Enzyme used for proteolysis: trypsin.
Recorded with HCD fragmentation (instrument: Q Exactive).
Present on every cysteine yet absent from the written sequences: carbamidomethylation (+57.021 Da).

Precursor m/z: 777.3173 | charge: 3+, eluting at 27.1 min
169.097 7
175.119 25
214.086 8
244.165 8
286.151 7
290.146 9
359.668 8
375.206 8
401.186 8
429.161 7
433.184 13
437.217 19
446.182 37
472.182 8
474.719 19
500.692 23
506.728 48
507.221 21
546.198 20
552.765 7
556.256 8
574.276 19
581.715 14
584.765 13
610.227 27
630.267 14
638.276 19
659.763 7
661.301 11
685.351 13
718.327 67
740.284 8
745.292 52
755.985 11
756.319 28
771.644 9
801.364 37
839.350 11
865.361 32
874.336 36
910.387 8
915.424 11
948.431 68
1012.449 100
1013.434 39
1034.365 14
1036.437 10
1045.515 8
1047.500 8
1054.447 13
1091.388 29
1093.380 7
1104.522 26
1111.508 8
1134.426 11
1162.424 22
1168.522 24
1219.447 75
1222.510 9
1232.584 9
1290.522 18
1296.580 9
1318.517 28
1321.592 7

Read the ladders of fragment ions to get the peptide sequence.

A neutral mass of 2328.930 Da follows from the precursor at m/z 777.3173 with charge 3+.

Here is the y series, read from the C-terminus and starting from water plus a proton (19.018):
y1 175.119: +156.101 = R
y2 290.146: +115.027 = D
y3 437.217: +147.071 = F
y4 574.276: +137.059 = H
y5 661.301: +87.025 = S
y6 718.327: +57.026 = G
y7 865.361: +147.034 = M(+15.99)
y9 1111.508: +246.147 = tentatively F + V, order unknown
y10 1168.522: +57.014 = G
y ion 1296.580: +128.058 = tentatively Q, or A + G, order unknown
Delta mass, final y ion to intact peptide (MH+): 1033.36 = an unread stretch

From the N-terminus, the b series, with one proton (1.007) as its origin:
b2 286.151: +285.144 = tentatively E + R, or V + W, order unknown
b3 446.182: +160.031 = C(+57.02)
b5 630.267: +184.085 = tentatively P + S, order unknown
b6 745.292: +115.025 = D
b7 874.336: +129.044 = E
b8 1034.365: +160.029 = C(+57.02)
b9 1091.388: +57.023 = G
b10 1162.424: +71.036 = A
b11 1219.447: +57.023 = G
b12 1318.517: +99.070 = V

From b 1318.517, y 865.361 and the neutral mass: 147.07 = F

These steps get as far as [285.144 Da]C[184.085 Da]DECGAGVFM[+15.9949]GSHFDR, leaving the gaps open.

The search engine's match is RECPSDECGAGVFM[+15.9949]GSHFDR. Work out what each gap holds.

The gap of 285.144 is RE, calculated 285.144.
The gap of 184.085 is PS, calculated 184.085.
The peptide's calculated mass is 2328.931 Da.

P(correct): 99%
Marked peaks:
y_1	175.119
b_2	286.151
y_2	290.146
y_6++	359.668
int. AGVF	375.206
y_7-CH4SO++	401.186
int. PSDE	429.161
y_7++	433.184
y_3	437.217
b_3	446.182
b_9++	546.198
y_10-CH4SO++	552.765
y_9++	556.256
y_4	574.276
b_10++	581.715
y_10++	584.765
b_11++	610.227
b_5	630.267
b_12++	659.763
y_5	661.301
y_6	718.327
b_6	745.292
parent-CH4SO+++	755.985
parent-CH4SO+++ isotope	756.319
parent-NH3+++	771.644
y_7-CH4SO	801.364
y_7	865.361
b_7	874.336
y_8-CH4SO	948.431
b_8	1034.365
y_9-CH4SO	1047.500
b_9	1091.388
y_10-CH4SO	1104.522
y_9	1111.508
a_10	1134.426
b_10	1162.424
y_10	1168.522
b_11	1219.447
y_12-CH4SO	1232.584
a_12	1290.522
y_12	1296.580
b_12	1318.517